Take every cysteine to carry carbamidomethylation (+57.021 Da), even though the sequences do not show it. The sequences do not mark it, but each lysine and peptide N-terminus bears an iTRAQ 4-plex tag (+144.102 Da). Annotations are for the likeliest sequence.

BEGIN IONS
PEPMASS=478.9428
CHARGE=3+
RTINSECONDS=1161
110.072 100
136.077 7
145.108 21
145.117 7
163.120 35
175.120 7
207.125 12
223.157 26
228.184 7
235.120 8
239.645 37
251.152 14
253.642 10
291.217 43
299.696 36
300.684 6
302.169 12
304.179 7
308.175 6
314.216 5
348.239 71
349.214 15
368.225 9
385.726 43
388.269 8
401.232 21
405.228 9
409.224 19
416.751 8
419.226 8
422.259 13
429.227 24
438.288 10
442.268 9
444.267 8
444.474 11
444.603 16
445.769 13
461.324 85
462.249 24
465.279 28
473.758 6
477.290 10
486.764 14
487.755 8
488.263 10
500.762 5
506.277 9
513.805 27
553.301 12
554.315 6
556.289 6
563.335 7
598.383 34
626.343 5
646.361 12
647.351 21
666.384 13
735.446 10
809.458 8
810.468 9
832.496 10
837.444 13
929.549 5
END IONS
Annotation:
m/z 291.217: y1
m/z 348.239: y2
m/z 461.324: y3
m/z 598.383: y4
m/z 299.696: y4++
m/z 735.446: y5
m/z 368.225: y5++
m/z 832.496: y6
m/z 416.751: y6++
m/z 929.549: y7
m/z 465.279: y7++
m/z 513.805: y8++
m/z 308.175: b1
m/z 409.224: b2
m/z 506.277: b3
m/z 837.444: b6
m/z 419.226: b6++
m/z 487.755: b7++
m/z 488.263: b3-H2O
m/z 207.125: int. PH-CO
m/z 223.157: int. HI-CO
m/z 235.120: int. PH
m/z 251.152: int. HI
m/z 429.227: int. PPPH
m/z 110.072: immonium H
m/z 136.077: immonium Y
Proposed peptide: YTPPPHHIGK, probability 0.99
PTMs: only the fixed ones | Error: +3.0 ppm | Matched intensity: 56% | Organism: Homo sapiens | Order not shown by the fragments: none

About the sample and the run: The sample was sourced from Homo sapiens. Quantitative proteomics comparing a metastatic clone of the colorectal cancer cell line HCT116 with its non-metastatic parent clone. Samples were iTRAQ 4-plex labelled (metastatic: 116/117. The protein sample was treated with trypsin for digestion. Measurements were performed with LTQ Orbitrap Velos as the instrument.